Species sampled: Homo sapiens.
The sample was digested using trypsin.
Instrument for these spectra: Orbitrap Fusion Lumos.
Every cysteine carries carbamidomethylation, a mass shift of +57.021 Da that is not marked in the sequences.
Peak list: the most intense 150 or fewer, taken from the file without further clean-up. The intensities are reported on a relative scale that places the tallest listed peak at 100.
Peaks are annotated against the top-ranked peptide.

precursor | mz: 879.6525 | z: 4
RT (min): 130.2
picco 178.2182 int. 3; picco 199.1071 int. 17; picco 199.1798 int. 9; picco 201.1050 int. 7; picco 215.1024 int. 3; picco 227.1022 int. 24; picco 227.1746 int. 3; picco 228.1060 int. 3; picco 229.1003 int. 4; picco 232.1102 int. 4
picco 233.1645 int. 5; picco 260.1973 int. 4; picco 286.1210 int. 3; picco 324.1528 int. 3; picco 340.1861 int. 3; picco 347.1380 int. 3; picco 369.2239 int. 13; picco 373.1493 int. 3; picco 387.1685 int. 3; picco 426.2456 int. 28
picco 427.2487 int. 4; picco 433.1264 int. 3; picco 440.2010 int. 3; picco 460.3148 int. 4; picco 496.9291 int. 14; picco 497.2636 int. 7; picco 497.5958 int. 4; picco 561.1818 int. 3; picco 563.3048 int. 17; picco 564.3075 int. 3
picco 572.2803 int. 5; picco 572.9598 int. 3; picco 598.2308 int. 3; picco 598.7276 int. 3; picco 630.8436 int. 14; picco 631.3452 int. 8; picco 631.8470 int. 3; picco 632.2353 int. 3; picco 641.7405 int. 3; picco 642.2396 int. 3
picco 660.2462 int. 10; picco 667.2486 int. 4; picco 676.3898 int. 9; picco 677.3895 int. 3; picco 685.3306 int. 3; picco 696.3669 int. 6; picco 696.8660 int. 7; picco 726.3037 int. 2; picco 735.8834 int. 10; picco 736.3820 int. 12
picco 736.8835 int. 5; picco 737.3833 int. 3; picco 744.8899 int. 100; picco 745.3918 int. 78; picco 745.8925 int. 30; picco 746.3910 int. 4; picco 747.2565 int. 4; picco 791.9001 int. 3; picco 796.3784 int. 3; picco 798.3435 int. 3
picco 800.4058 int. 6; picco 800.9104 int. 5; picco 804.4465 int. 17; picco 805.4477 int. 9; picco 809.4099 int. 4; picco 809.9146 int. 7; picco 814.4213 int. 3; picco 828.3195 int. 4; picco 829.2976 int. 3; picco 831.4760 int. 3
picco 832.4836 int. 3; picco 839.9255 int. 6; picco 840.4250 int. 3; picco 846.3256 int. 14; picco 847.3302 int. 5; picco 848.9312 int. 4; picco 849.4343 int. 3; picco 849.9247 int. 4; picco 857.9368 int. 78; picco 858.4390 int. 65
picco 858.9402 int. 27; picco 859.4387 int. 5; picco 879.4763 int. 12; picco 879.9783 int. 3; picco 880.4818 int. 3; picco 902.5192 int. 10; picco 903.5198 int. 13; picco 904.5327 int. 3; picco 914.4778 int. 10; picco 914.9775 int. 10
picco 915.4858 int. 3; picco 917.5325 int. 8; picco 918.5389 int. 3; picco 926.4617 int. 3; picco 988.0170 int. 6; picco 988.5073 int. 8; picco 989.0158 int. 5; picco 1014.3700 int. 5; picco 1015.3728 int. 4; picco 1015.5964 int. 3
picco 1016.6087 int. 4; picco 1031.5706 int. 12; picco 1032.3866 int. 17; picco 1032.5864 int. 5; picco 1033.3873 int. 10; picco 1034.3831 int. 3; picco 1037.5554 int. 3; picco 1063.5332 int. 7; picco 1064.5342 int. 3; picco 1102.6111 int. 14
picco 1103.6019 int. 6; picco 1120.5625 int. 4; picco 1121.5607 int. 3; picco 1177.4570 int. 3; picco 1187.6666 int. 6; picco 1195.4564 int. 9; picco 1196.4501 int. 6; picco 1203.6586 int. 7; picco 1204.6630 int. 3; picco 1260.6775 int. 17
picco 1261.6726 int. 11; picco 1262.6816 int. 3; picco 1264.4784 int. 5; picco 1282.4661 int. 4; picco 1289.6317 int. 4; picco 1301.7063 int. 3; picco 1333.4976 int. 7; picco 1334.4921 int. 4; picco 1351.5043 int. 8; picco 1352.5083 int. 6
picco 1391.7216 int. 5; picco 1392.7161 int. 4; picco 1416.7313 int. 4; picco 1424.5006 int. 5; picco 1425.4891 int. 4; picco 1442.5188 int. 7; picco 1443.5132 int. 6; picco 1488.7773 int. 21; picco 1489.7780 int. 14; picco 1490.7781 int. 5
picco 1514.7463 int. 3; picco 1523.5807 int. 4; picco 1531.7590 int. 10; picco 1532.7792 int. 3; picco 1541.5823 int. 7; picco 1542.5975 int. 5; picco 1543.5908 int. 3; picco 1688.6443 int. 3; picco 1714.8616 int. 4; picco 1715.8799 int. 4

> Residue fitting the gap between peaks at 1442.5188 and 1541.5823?
Observed 99.0635, residue mass 99.0684, matched to valine (V).

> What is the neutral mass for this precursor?
The calculation (m/z − 1.00728) × 4 returns 3514.581 Da.

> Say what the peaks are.
y3 +PPR = 369.2239, y4 +G = 426.2456, y5 +H = 563.3048, y6 +L = 676.3898, y7 +Q = 804.4465, y8 +I = 917.5325, y9 +N = 1031.5706, y10 +A = 1102.6111, y11 +T = 1203.6586, y12 +G = 1260.6775, y12++ = 630.8436, y13 +M = 1391.7216, y13++ = 696.3669, y14 +P = 1488.7773, y14++ = 744.8899, y14+++ = 496.9291, y15++ +E = 809.4099, y16 +P = 1714.8616, y16++ = 857.9368, y17++ +L = 914.4778, y18++ +F = 988.0170, y19++ +V = 1037.5554, b2 +VD = 215.1024, b6 = 660.2462, b7 +W = 846.3256, b9 +GE = 1032.3866, b10 +Y = 1195.4564, b12 +SC = 1442.5188, b13 +V = 1541.5823, b14 +F = 1688.6443, y14-H2O++ = 735.8834, y14-NH3++ = 736.3820, y15-H2O++ = 800.4058, y16-H2O++ = 848.9312, b6-H2O = 642.2396, b7-H2O = 828.3195, b7-NH3 = 829.2976, b9-H2O = 1014.3700, b11-H2O = 1264.4784, b12-H2O = 1424.5006, b13-H2O = 1523.5807, int(PE-CO) = 199.1071, int(PM-CO) = 201.1050, int(PE) = 227.1022, int(PM) = 229.1003, int(PMG) = 286.1210, int(PEP) = 324.1528, int(LPE) = 340.1861, int(SCV) = 347.1380, int(WGE) = 373.1493, int(PMGT) = 387.1685, int(PE) isotope = 228.1060, y4 isotope = 427.2487, y14+++ isotope = 497.2636, y14+++ 2nd isotope = 497.5958, y5 isotope = 564.3075, y12++ isotope = 631.3452, y12++ 2nd isotope = 631.8470, y6 isotope = 677.3895, y13++ isotope = 696.8660, y14-NH3++ isotope = 736.8835, y14-NH3++ 2nd isotope = 737.3833, y14++ isotope = 745.3918, y14++ 2nd isotope = 745.8925, y14++ 3rd isotope = 746.3910, y15-H2O++ isotope = 800.9104, y7 isotope = 805.4477, y15++ isotope = 809.9146, b7 isotope = 847.3302, y16-H2O++ isotope = 849.4343, y16++ isotope = 858.4390, y16++ 2nd isotope = 858.9402, y16++ 3rd isotope = 859.4387, y17++ isotope = 914.9775, y17++ 2nd isotope = 915.4858, y8 isotope = 918.5389, b9-H2O isotope = 1015.3728, b9 isotope = 1033.3873, b9 2nd isotope = 1034.3831, b10 isotope = 1196.4501, y11 isotope = 1204.6630, y12 isotope = 1261.6726, y12 2nd isotope = 1262.6816, y13 isotope = 1392.7161, b12 isotope = 1443.5132, y14 isotope = 1489.7780, y14 2nd isotope = 1490.7781, b13 isotope = 1542.5975, b13 2nd isotope = 1543.5908

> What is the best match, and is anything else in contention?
{"VDSDDQWGEYSCVFLPEPMGTANIQLHGPPR": "secure, 99%"}
Probable co-eluting peptide: LLDDNGNIAEELSILK, charge 2, m/z 878.97; its peaks: b2 = 227.1746, y2 = 260.1973, y4 = 460.3148, y7 = 831.4760, y8 = 902.5192, b9 = 926.4617, y9 = 1015.5964